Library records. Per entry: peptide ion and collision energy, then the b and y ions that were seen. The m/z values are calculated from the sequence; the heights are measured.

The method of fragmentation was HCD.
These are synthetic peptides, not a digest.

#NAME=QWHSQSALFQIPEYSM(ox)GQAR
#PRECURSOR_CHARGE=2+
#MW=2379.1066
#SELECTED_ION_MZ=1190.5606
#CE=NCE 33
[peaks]
	175.119 = 10% = y1
	246.156 = 4% = y2
	431.236 = 10% = y4
	452.204 = 49% = b3
	539.236 = 17% = b4
	667.295 = 8% = b5
	825.364 = 8% = b7
	828.367 = 7% = y7
	938.448 = 18% = b8
	1054.462 = 100% = y9
	1085.516 = 18% = b9
	1167.546 = 15% = y10
	1213.575 = 8% = b10
	1295.605 = 10% = y11

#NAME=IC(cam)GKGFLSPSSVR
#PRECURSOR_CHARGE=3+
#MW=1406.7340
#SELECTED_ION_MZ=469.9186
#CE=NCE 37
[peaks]
	175.119 = 24% = y1
	273.156 = 30% = y5(2+)
	274.122 = 8% = b2
	274.187 = 3% = y2
	316.672 = 1% = y6(2+)
	331.143 = 2% = b3
	361.219 = 12% = y3
	448.251 = 51% = y4
	459.238 = 3% = b4
	516.260 = 3% = b5
	539.306 = 4% = y10(2+)
	545.304 = 100% = y5
	632.336 = 44% = y6
	647.832 = 3% = y12(2+)
	663.328 = 8% = b6
	745.420 = 19% = y7
	776.412 = 2% = b7
	892.489 = 10% = y8
	949.510 = 32% = y9
	1077.605 = 1% = y10

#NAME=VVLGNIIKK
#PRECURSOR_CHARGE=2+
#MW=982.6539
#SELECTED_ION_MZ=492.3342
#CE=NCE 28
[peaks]
	147.113 = 7% = y1
	199.144 = 40% = b2
	275.208 = 6% = y2
	312.228 = 2% = b3
	388.292 = 3% = y3
	393.266 = 23% = y7(2+)
	442.800 = 14% = y8(2+)
	596.377 = 2% = b6
	615.419 = 3% = y5
	672.440 = 29% = y6
	785.524 = 100% = y7
	884.593 = 10% = y8

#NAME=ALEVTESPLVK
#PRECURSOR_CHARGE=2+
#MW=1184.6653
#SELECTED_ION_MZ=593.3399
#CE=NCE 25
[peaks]
	147.113 = 9% = y1
	185.128 = 57% = b2
	246.181 = 3% = y2
	314.171 = 55% = b3
	387.224 = 11% = y7(2+)
	413.239 = 16% = b4
	436.758 = 2% = y8(2+)
	456.318 = 14% = y4
	501.279 = 7% = y9(2+)
	514.287 = 6% = b5
	543.350 = 25% = y5
	557.821 = 4% = y10(2+)
	643.330 = 2% = b6
	672.393 = 30% = y6
	730.362 = 2% = b7
	773.440 = 100% = y7
	872.509 = 58% = y8
	1001.551 = 53% = y9
	1039.567 = 2% = b10

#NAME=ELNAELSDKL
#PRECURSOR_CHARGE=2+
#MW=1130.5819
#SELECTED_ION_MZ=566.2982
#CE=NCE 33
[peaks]
	132.102 = 43% = y1
	243.134 = 41% = b2
	260.197 = 63% = y2
	357.177 = 13% = b3
	375.224 = 37% = y3
	428.214 = 29% = b4
	462.256 = 100% = y4
	575.340 = 85% = y5
	704.383 = 66% = y6
	775.420 = 57% = y7
	889.463 = 100% = y8

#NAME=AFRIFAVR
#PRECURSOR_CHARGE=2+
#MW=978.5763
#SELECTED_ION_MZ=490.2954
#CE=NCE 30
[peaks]
	175.119 = 100% = y1
	219.113 = 18% = b2
	274.187 = 4% = y2
	345.224 = 12% = y3
	353.705 = 3% = b6(2+)
	375.214 = 23% = b3
	381.243 = 9% = y6(2+)
	454.777 = 6% = y7(2+)
	488.298 = 6% = b4
	492.293 = 43% = y4
	605.377 = 50% = y5
	635.366 = 12% = b5
	706.404 = 52% = b6
	805.472 = 59% = b7

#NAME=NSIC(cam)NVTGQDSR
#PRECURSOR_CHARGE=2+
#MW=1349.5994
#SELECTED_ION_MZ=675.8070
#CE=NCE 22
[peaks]
	202.082 = 18% = b2
	262.151 = 18% = y2
	315.166 = 36% = b3
	377.178 = 18% = y3
	518.727 = 18% = y9(2+)
	562.258 = 36% = y5
	575.269 = 36% = y10(2+)
	618.786 = 9% = y11(2+)
	663.306 = 100% = y6
	688.308 = 27% = b6
	762.374 = 18% = y7
	876.417 = 36% = y8
	1036.448 = 82% = y9
	1149.532 = 9% = y10

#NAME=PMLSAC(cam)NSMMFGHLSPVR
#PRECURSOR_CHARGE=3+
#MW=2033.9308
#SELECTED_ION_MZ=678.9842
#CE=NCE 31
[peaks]
	175.119 = 27% = y1
	229.101 = 100% = b2
	342.185 = 22% = b3
	354.711 = 12% = y6(2+)
	371.240 = 33% = y3
	383.222 = 3% = y7(2+)
	429.217 = 4% = b4
	458.272 = 55% = y4
	522.276 = 10% = y9(2+)
	571.356 = 29% = y5
	631.313 = 10% = y11(2+)
	688.334 = 5% = y12(2+)
	708.415 = 16% = y6
	765.437 = 53% = y7
	768.349 = 15% = y13(2+)
	803.868 = 13% = y14(2+)
	847.384 = 27% = y15(2+)
	903.926 = 20% = y16(2+)
	912.505 = 49% = y8
	1043.546 = 34% = y9
	1174.586 = 19% = y10
	1261.618 = 15% = y11
	1375.661 = 15% = y12

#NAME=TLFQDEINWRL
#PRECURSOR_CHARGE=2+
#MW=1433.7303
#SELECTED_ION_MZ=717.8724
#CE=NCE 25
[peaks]
	215.139 = 61% = b2
	288.203 = 13% = y2
	362.207 = 19% = b3
	474.282 = 14% = y3
	490.266 = 8% = b4
	537.272 = 7% = y8(2+)
	588.325 = 39% = y4
	605.293 = 6% = b5
	610.807 = 100% = y9(2+)
	652.325 = 10% = b10(2+)
	701.409 = 19% = y5
	830.452 = 18% = y6
	945.479 = 73% = y7
	1073.537 = 62% = y8
	1220.606 = 70% = y9

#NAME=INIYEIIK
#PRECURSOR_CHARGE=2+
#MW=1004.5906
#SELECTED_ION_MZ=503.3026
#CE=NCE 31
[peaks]
	147.113 = 24% = y1
	228.134 = 97% = b2
	260.197 = 24% = y2
	341.218 = 6% = b3
	373.281 = 19% = y3
	389.739 = 2% = y6(2+)
	502.324 = 32% = y4
	633.324 = 17% = b5
	665.387 = 84% = y5
	746.408 = 5% = b6
	778.471 = 94% = y6
	892.514 = 100% = y7

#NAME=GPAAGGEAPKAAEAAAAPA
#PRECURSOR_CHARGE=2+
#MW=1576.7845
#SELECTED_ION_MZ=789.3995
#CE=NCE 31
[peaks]
	155.081 = 3% = b2
	187.108 = 100% = y2
	226.119 = 9% = b3
	258.145 = 12% = y3
	297.156 = 7% = b4
	354.177 = 4% = b5
	540.241 = 4% = b7
	554.275 = 3% = b13(2+)
	589.794 = 8% = b14(2+)
	611.278 = 10% = b8
	625.312 = 16% = b15(2+)
	660.831 = 10% = b16(2+)
	696.349 = 3% = b17(2+)
	708.331 = 1% = b9
	836.426 = 1% = b10
	907.463 = 4% = b11
	967.521 = 2% = y11
	978.500 = 5% = b12
	1107.543 = 2% = b13
	1178.580 = 4% = b14
	1249.617 = 5% = b15
	1320.654 = 10% = b16
	1391.691 = 33% = b17

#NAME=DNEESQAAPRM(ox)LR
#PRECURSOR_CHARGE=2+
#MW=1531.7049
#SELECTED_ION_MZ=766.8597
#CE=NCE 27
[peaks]
	175.119 = 7% = y1
	230.077 = 1% = b2
	359.120 = 2% = b3
	435.238 = 1% = y3
	488.162 = 3% = b4
	523.282 = 17% = y9(2+)
	575.194 = 1% = b5
	587.803 = 17% = y10(2+)
	688.392 = 2% = y5
	709.346 = 100% = y12(2+)
	774.290 = 5% = b7
	845.327 = 4% = b8
	1098.481 = 1% = b10
	1358.600 = 2% = b12